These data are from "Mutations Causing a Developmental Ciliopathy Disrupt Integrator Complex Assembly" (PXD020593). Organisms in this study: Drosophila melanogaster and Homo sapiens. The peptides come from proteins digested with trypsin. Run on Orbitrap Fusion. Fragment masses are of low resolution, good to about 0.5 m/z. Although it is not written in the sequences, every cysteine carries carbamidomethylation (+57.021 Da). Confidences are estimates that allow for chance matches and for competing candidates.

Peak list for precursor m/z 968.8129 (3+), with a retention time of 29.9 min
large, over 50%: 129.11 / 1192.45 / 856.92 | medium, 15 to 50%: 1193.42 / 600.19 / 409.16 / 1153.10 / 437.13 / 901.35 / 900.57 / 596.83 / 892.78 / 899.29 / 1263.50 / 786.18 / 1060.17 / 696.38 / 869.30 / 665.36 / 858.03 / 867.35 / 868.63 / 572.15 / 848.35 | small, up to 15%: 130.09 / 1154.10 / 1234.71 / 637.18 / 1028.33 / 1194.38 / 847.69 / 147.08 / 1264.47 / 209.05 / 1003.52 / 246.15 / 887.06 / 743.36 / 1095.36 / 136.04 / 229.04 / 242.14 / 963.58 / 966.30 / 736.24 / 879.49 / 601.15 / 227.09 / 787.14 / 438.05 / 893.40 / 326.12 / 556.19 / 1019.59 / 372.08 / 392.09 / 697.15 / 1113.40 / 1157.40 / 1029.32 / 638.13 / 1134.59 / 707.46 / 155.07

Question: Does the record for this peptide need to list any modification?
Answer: No, there is none to report.

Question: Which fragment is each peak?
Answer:
ion	m/z
y1-H2O	129.11
y10	1192.45
b15++	856.92
y10 isotope	1193.42
b5	600.19
y3	409.16
y20++	1153.10
b4	437.13
y10++	596.83
y23+++	892.78
b7	899.29
y11	1263.50
b6	786.18
y19++	1060.17
y12++	696.38
y22+++	869.30
b11++	665.36
y7	867.35
y21++	1234.71
y5	637.18
b8	1028.33
y1	147.08
y11 isotope	1264.47
y18++	1003.52
y2	246.15
y9	1095.36
immonium Y	136.04
b2	229.04
y8	966.30
y6	736.24
b5 isotope	601.15
b6 isotope	787.14
b4 isotope	438.05
b18++	1019.59
y3-NH3	392.09
b9	1157.40
b8 isotope	1029.32
b20++	1134.59

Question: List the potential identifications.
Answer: IDAHYWLEEGDALKAPEVMVNNYVK
Estimated probability: 99%